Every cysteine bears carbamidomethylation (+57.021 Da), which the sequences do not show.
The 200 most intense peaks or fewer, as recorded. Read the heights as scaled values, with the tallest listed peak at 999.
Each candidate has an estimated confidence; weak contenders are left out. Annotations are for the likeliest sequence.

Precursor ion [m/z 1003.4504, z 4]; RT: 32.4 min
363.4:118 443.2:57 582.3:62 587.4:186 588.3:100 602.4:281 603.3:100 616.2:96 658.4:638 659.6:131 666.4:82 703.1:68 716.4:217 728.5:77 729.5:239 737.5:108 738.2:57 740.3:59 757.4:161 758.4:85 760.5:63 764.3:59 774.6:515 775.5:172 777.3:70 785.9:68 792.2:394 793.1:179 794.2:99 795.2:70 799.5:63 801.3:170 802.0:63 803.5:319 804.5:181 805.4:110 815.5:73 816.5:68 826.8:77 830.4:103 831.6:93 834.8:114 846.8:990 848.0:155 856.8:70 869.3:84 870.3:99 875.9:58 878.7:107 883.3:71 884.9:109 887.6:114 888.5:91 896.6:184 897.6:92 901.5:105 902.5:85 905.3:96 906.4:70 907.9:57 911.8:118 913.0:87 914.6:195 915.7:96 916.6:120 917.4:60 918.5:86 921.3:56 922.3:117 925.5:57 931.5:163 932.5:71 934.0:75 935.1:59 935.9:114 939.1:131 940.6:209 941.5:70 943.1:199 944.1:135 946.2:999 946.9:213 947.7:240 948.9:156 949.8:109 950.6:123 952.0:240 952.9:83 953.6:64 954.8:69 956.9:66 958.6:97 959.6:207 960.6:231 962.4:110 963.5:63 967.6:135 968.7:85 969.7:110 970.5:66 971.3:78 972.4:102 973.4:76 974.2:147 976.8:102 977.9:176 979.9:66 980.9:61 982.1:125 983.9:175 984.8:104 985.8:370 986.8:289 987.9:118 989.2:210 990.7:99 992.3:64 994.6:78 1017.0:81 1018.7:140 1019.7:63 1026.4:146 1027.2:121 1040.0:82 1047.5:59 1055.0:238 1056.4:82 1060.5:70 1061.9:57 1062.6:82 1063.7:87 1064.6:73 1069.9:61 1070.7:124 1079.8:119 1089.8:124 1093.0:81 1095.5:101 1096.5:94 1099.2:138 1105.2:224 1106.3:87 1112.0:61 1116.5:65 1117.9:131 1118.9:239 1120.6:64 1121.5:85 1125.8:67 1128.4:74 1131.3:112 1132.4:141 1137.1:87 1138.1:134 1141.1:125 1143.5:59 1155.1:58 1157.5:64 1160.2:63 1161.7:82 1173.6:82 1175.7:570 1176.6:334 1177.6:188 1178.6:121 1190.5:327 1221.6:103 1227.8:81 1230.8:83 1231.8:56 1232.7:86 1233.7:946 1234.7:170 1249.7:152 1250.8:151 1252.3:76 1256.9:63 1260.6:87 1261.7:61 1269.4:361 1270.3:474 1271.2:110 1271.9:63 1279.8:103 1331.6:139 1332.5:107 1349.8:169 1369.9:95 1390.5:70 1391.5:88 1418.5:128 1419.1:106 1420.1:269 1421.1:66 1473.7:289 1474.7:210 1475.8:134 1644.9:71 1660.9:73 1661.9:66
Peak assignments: 602.4 y5, 716.4 y6 +N, 803.5 y7 +S, 916.6 y8 +I, 1173.6 y10 +PC, 1055.0 y19^2+, 1141.1 y21^2+ +AT, 1269.4 y23^2+ +PC, 846.8 y23^3+, 946.2 y26^3+ +PSN, 1190.5 y32^3+, 443.2 b4, 774.6 b7 +SED, 1062.6 b9 +CK, 1473.7 b13, 901.5 b16^2+ +PCA, 952.0 b17^2+ +T, 1095.5 b20^2+ +TN[+0.9840]A, 1391.5 b25^2+, 737.5 b13^2+ or y20^3+, 1175.7 b10 or b21^2+, 603.3 y5 isotope, 775.5 b7 isotope, 804.5 y7 isotope, 917.4 y8 isotope, 1474.7 b13 isotope
Assignment: SLLESEDCKLPSNPCATTN[+0.9840]ACDKSTGPCISNPCGLR
Match probability: 70%
Alternatives: SLLESEDCKLPSNPCATTNACDKSTGPCISNPCGLR selected as M+1, probability 25%
Measured neutral mass: 4009.772 Da

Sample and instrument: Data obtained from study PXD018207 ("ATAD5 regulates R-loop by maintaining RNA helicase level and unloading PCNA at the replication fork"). This one is from Homo sapiens. Sample details: strain: HEK293T; material: nuclear extract; extract: Strep-Tactin pull-down. Proteins were cut into peptides with trypsin. Run on Orbitrap Fusion Lumos, fragmented with CID. Low-resolution MS/MS; allow 0.5 m/z on fragment masses.